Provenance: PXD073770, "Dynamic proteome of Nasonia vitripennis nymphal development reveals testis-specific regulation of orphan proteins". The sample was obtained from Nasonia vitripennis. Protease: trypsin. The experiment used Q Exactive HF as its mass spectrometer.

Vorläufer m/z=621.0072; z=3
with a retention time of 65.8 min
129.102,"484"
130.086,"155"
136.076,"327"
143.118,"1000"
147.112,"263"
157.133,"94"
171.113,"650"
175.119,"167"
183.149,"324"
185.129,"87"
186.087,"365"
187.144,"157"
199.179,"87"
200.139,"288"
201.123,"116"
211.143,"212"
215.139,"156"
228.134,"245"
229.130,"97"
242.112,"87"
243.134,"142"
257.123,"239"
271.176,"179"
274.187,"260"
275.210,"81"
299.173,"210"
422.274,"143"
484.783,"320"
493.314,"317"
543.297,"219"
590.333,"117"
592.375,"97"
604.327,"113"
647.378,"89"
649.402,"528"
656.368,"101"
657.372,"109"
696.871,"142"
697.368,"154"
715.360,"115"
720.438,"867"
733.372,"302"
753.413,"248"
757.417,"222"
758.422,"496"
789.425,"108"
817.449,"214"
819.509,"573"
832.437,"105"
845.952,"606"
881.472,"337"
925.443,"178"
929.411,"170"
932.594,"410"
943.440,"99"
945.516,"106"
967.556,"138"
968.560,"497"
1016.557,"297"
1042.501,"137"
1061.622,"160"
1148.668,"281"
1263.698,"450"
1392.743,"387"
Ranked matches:
1. VAGGALEDSELVAGVAFKK - 99%
Mods: none
Mass error: +0.3 ppm
Explained intensity: 65%
Cleavages seen: 17 of 18
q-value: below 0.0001
From protein: T-complex protein 1 subunit eta (A0A7M6UCQ1)
Residues whose order the peaks leave open: G4-A5
Peak assignments: y1-H2O = 129.102; y1-NH3 = 130.086; a2 = 143.118; y1 = 147.112; internal AL-CO = 157.133; b2 = 171.113; internal AL = 185.129; internal AGG = 186.087; a3 = 200.139; internal LE-CO = 215.139; b3 = 228.134; internal LE = 243.134; internal AGGA = 257.123; y2 = 275.210; internal GGAL = 299.173; y3 = 422.274; y4 = 493.314; y5 = 592.375; y6 = 649.402; y13++ = 696.871; y13++ iso1 = 697.368; y7 = 720.438; y14++ = 753.413; y16++ = 817.449; y8 = 819.509; y17++ = 845.952; y18++ = 881.472; b10 = 929.411; y9 = 932.594; b11 = 1042.501; y10 = 1061.622; y11 = 1148.668; y12 = 1263.698; y13 = 1392.743